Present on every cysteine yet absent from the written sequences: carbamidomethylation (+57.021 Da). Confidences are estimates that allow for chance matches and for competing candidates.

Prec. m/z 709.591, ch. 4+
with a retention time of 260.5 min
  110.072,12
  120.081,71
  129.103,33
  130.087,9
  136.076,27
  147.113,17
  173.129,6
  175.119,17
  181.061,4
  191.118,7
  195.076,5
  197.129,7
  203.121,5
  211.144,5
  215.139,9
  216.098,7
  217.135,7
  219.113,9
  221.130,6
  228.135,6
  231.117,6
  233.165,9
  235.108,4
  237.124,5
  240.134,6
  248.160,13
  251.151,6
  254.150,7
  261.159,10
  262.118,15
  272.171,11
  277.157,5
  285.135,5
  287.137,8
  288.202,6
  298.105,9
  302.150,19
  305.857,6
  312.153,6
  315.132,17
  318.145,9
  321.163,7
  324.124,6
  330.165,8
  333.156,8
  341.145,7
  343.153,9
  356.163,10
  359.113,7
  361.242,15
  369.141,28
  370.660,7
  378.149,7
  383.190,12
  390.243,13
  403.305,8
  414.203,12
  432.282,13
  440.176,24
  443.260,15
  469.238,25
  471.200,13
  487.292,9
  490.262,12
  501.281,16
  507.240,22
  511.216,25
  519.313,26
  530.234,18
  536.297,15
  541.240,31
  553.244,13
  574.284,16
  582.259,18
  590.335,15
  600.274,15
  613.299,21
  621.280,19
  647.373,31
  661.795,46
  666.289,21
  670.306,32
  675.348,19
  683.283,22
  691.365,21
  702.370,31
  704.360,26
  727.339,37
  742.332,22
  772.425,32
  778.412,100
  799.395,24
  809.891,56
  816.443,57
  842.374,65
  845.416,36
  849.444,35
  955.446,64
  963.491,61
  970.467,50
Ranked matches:
* QDAAAAAEAADHFAQVSAFNAMQSALTK (prob. 0.90)
Calculated monoisotopic mass: 2834.3294 Da | Share of listed intensity explained: 34% | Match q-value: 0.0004 | Measured neutral mass: 2834.335 Da | Order not fixed by the main ion series: Q1-A3, A4-F19
Peak annotations: 147.113 (y1) | 248.160 (y2) | 361.242 (y3) | 432.282 (y4) | 519.313 (y5) | 647.373 (y6) | 778.412 (y7) | 849.444 (y8) | 963.491 (y9) | 315.132 (b3) | 129.103 (y1-H2O) | 130.087 (y1-NH3) | 675.348 (y13-H2O 2+) | 298.105 (b3-NH3) | 369.141 (b4-NH3) | 440.176 (b5-NH3) | 511.216 (b6-NH3) | 661.795 (b14-H2O 2+) | 216.098 (a2) | 287.137 (a3) | 333.156 (AFN internal) | 471.200 (ADHF internal) | 110.072 (imm(H)) | 120.081 (imm(F))

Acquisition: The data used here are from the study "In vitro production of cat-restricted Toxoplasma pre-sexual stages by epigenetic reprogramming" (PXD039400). Species in the dataset: Homo sapiens and Toxoplasma gondii RH. Sample details: strain: RH AP2XII-1 mAID / AP2XI-2 mAID; material: infected human foreskin fibroblast cells; genotype: AP2XII-1 and AP2XI-2 conditional double knockdown (auxin-inducible degron); treatment: indole-3-acetic acid (AP2 depletion); time: 48 h; medium: DMEM with 10% fetal bovine serum. The digest was prepared with trypsin. Mass spectrometer: Q Exactive HF.